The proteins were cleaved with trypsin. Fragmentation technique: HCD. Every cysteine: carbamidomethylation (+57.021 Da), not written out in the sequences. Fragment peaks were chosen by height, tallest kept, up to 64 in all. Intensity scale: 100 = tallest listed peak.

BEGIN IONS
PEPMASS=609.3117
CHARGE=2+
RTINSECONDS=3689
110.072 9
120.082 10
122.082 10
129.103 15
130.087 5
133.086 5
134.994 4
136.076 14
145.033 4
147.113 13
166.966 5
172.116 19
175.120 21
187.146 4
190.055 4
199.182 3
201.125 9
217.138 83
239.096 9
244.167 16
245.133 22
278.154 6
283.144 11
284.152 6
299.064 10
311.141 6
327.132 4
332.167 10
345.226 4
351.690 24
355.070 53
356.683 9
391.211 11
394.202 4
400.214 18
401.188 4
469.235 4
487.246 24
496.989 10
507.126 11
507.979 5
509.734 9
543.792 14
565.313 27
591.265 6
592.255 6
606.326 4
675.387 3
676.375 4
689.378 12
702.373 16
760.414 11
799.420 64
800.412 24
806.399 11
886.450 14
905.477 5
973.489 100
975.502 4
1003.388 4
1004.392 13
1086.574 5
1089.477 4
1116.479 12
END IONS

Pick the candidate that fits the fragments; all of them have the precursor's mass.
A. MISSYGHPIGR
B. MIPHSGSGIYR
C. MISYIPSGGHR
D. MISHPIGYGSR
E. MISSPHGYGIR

Answer E: MISSPHGYGIR. Matched b and y ions: 11 for A, 6 for B, 8 for C, 8 for D and 14 for E.

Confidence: 0.99
Assigned peaks:
  973.489 y9
  217.138 a2
  799.420 y7
  565.313 y5
  487.246 y9++
  351.690 y6++
  245.133 b2
  175.120 y1
  400.214 y7++
  702.373 y6
  886.450 y8
  136.076 immonium Y
  543.792 y10++
  332.167 b3
  110.072 immonium H
  201.125 internal IS
  1086.574 y10
  401.188 b4-H2O
  345.226 y3